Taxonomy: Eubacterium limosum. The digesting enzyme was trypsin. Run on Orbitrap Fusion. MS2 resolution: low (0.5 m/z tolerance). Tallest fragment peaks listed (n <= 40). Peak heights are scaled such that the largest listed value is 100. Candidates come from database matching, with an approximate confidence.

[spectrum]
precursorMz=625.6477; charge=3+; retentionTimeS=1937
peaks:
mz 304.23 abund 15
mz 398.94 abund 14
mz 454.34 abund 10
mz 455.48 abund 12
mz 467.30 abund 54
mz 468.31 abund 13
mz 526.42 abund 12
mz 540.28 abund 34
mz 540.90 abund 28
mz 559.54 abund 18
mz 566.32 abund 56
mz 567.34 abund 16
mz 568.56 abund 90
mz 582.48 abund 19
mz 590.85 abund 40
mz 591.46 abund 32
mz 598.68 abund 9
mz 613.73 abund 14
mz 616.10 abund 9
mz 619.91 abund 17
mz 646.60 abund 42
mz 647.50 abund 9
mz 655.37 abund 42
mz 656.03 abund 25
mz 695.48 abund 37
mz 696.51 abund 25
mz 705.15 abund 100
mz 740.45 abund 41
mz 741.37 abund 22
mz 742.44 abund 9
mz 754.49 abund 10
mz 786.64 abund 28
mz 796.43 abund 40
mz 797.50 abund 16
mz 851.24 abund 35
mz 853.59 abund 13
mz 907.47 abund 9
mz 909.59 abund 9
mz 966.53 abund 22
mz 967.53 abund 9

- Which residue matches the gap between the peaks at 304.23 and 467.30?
  The gap is 163.07, which matches tyrosine (Y), residue mass 163.06.

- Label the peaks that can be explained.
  {"304.23": "y2", "398.94": "y6^2+", "455.48": "y7^2+", "467.30": "y3", "468.31": "y3 isotope", "540.28": "b9^2+", "559.54": "y9-H2O^2+", "566.32": "y4", "567.34": "y4 isotope", "568.56": "y9^2+", "590.85": "b10^2+", "619.91": "p-H2O^3+", "646.60": "b11-H2O^2+", "655.37": "b11^2+", "695.48": "y5", "705.15": "b12^2+", "740.45": "b6", "741.37": "b6 isotope", "786.64": "b13^2+", "796.43": "y6", "797.50": "y6 isotope", "851.24": "b14^2+", "909.59": "y7", "966.53": "b8", "967.53": "b8 isotope"}

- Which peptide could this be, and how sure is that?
  LHFDNLPEITEVYER
Confidence: 99%

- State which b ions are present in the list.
  b6, b8, b9, b10, b11, b12, b13 and b14.

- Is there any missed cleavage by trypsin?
  No site was missed.

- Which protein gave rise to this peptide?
  2-isopropylmalate synthase (leuA, A0AAC9QT71), residues 298 to 312; it is shared, with other genes numbering 1.

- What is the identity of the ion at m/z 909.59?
  m/z 909.59 is y7: the last 7 residues (ITEVYER), charge 1+.